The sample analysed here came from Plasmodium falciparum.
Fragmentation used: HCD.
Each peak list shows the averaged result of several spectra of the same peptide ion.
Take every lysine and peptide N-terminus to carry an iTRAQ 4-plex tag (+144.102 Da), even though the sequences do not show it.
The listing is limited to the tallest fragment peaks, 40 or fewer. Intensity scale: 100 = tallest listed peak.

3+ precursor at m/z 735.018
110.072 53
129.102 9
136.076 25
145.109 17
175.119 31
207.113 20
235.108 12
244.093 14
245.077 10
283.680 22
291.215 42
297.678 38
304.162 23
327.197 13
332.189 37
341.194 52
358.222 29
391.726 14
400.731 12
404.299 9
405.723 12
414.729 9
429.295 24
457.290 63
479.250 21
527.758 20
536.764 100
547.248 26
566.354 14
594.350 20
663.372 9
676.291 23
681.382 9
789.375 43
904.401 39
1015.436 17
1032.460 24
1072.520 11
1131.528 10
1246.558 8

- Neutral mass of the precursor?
  2202.032 Da, obtained as 3 × (m/z − 1.00728).

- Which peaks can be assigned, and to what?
  175.119 [y1], 304.162 [y2], 547.248 [y4], 676.291 [y5], 789.375 [y6], 904.401 [y7], 1032.460 [y8], 1131.528 [y9], 1246.558 [y10], 358.222 [b2], 457.290 [b3], 594.350 [b4], 297.678 [b4(2+)], 681.382 [b5], 341.194 [b5(2+)], 414.729 [b6(2+)], 479.250 [b7(2+)], 1072.520 [b8], 536.764 [b8(2+)], 1015.436 [y8-NH3], 663.372 [b5-H2O], 332.189 [b5-H2O(2+)], 405.723 [b6-H2O(2+)], 527.758 [b8-H2O(2+)], 429.295 [a3], 566.354 [a4], 207.113 [internal SF-CO], 235.108 [internal SF], 244.093 [internal QD], 245.077 [internal ED], 110.072 [immonium H], 145.109 [intact tag]

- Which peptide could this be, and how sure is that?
  1. VNVHSFEDVQDLENEER, probability 0.99

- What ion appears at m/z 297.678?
  The ion at m/z 297.678 is b4(2+), corresponding to the first 4 residues (VNVH), charge 2+.

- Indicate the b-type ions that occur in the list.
  b2, b3, b4, b5, b6, b7 and b8.